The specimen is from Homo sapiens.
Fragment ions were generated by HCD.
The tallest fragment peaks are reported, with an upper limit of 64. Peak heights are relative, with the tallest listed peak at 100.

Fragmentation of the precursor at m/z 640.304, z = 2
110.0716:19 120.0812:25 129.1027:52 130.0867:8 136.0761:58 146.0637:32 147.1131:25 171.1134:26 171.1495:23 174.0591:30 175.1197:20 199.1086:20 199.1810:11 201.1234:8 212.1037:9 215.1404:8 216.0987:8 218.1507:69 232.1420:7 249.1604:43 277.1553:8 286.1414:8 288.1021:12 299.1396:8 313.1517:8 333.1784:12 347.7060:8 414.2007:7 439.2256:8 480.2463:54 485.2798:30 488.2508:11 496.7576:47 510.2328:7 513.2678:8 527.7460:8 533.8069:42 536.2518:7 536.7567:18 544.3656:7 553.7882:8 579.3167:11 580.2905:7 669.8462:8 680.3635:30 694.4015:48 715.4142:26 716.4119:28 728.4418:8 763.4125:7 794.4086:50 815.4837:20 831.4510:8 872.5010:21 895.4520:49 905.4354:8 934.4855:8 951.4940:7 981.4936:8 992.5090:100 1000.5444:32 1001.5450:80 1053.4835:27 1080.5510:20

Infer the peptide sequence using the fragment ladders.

With m/z 640.304 and charge 2+, the precursor has a neutral mass of 1278.593 Da.

y-ion ladder, read starting at the C-terminus, from H2O plus a proton (19.018):
y1 147.1131: +128.0953 = K
y2 218.1507: +71.0376 = A
y3 333.1784: +115.0277 = D
y4 480.2463: +147.0679 = F
y5 579.3167: +99.0704 = V
y6 680.3635: +101.0468 = T
y7 794.4086: +114.0451 = N
y8 895.4520: +101.0434 = T
y9 992.5090: +97.0570 = P
How far from the last y ion to MH+? 287.09 = residues left unassigned

b series, reading in from the N-terminus, initial value a proton (1.007):
b1 174.0591: +173.0518 = M with the terminal +42.01
b2 288.1021: +114.0430 = N

The spectrum is assigned to (+42.01)-MNPTNTVFDAK, calculated mass 1278.591 Da.

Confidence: 99%
Fragment annotation: 120.0812 (F immonium) | 129.1027 (y1-H2O) | 130.0867 (y1-NH3) | 146.0637 (a1) | 147.1131 (y1) | 171.1134 (int(PT-CO)) | 174.0591 (b1) | 199.1086 (int(PT)) | 201.1234 (y2-NH3) | 212.1037 (int(NP)) | 216.0987 (int(TN)) | 218.1507 (y2) | 288.1021 (b2) | 313.1517 (int(NPT)) | 333.1784 (y3) | 414.2007 (int(PTNT)) | 439.2256 (y8-H2O(2+)) | 480.2463 (y4) | 496.7576 (y9(2+)) | 513.2678 (int(PTNTV)) | 579.3167 (y5) | 680.3635 (y6) | 794.4086 (y7) | 895.4520 (y8) | 992.5090 (y9)